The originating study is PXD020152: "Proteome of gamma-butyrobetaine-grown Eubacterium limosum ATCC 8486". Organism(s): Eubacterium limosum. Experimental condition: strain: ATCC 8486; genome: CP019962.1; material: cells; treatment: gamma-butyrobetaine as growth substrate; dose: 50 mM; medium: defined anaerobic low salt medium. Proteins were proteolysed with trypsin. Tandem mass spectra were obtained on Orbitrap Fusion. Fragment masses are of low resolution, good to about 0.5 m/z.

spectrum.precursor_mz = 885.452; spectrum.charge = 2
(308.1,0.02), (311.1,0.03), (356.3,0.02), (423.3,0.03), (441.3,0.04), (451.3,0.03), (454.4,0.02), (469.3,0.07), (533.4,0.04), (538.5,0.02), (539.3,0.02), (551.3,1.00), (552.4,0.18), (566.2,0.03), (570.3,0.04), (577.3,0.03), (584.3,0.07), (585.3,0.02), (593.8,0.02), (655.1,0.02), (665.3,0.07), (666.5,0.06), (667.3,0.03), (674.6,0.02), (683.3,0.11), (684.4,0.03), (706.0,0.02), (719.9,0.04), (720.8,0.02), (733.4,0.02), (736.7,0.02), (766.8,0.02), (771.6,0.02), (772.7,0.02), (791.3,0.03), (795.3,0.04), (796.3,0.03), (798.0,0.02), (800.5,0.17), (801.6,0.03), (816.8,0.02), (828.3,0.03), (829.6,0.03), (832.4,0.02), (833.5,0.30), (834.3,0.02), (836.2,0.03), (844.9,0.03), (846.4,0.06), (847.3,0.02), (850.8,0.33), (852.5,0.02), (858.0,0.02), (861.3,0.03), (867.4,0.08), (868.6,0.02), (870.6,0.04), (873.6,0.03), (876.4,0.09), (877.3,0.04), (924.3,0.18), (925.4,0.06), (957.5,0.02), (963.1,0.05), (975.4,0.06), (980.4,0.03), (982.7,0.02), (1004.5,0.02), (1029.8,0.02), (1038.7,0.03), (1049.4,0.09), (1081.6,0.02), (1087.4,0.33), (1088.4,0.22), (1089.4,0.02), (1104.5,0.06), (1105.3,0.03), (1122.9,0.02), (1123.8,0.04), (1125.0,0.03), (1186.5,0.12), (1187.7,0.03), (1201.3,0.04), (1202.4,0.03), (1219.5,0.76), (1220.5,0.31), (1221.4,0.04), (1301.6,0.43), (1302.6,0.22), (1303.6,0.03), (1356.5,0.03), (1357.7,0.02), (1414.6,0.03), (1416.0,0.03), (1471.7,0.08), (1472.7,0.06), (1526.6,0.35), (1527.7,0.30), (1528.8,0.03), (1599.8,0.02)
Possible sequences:
1. VAGAGIDVYEEDPPLPK: 0.99
PTMs: none | Intensity explained: 70% | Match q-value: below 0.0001 | Observed mass: 1768.889 Da
Fragment matches: y5 (551.3), y7 +ED (795.3), y8 +E (924.3), y9 +Y (1087.4), y10 +V (1186.5), y10(2+) (593.8), y11 +D (1301.6), y12 +I (1414.6), y13 +G (1471.7), y15(2+) +GA (800.5), b6 (469.3), b7 +D (584.3), b8 +V (683.3), b9 +Y (846.4), b10 +E (975.4), b11 +E (1104.5), b12 +D (1219.5), b15 +PPL (1526.6), b6-H2O (451.3), b7-H2O (566.2), b8-H2O (665.3), b9-H2O (828.3), a6 (441.3), precursor-H2O(2+) (876.4), y5 isotope (552.4), b7 isotope (585.3), b8 isotope (684.4), b9 isotope (847.3), y8 isotope (925.4), y9 isotope (1088.4), b11 isotope (1105.3), y10 isotope (1187.7), b12 isotope (1220.5), y11 isotope (1302.6), y13 isotope (1472.7), b15 isotope (1527.7)